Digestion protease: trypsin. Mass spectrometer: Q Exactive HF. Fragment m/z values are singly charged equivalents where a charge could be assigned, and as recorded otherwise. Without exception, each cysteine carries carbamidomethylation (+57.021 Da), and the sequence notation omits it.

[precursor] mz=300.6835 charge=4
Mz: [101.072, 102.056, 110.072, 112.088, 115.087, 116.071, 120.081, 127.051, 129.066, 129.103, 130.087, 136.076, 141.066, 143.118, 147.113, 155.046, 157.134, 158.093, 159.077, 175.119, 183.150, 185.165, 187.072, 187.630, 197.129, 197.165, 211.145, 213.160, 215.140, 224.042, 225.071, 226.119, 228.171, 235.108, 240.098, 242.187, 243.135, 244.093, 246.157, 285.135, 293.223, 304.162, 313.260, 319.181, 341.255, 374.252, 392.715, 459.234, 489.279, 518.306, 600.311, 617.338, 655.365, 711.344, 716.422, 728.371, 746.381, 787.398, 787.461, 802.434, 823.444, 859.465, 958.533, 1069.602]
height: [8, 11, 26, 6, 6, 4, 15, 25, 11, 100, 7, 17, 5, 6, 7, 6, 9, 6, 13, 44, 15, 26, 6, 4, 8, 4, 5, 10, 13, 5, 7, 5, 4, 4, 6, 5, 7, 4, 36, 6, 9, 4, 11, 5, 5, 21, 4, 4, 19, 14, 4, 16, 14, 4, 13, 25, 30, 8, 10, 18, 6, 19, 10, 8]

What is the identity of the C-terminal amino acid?
Arginine (R)

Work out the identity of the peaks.
175.12: y1, 246.16: y2, 374.25: y3, 187.63: y3^2, 489.28: y4, 617.34: y5, 746.38: y6, 859.47: y7, 958.53: y8, 242.19: b2, 341.26: b3, 158.09: y1-17, 600.31: y5-17, 728.37: y6-18, 1069.60: y9-17, 313.26: a3, 101.07: imm Q, 102.06: imm E, 112.09: imm R-17

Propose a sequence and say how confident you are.
#1 IKVLEQDKAR (confidence 99%)